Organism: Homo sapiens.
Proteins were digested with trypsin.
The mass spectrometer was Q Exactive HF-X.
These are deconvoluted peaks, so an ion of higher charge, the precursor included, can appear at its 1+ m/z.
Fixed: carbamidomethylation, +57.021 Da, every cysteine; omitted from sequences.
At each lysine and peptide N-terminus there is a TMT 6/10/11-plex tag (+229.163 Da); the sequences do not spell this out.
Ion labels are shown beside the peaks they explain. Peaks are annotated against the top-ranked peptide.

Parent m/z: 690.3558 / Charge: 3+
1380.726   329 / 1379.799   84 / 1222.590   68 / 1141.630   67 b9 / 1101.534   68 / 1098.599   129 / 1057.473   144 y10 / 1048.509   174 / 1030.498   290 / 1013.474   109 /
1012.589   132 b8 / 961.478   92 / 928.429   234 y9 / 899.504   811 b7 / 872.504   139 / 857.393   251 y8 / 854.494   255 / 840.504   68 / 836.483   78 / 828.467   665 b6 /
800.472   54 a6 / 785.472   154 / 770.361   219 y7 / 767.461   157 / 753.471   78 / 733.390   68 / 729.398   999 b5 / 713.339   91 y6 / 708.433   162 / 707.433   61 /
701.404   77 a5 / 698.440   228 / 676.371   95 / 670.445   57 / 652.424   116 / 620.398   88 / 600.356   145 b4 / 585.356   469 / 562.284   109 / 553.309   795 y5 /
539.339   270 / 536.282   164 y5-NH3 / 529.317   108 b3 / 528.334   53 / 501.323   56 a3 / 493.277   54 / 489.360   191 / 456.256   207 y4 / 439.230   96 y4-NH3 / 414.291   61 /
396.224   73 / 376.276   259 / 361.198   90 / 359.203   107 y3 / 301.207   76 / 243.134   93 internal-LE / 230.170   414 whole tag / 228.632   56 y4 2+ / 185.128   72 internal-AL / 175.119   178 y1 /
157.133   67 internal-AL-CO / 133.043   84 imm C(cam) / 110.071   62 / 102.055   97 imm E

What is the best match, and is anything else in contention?
LGEAEVALEASGCPPPSR [almost certain]

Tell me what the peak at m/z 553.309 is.
Assignment for m/z 553.309: y5, i.e. the last 5 residues (PPPSR), charge 1+.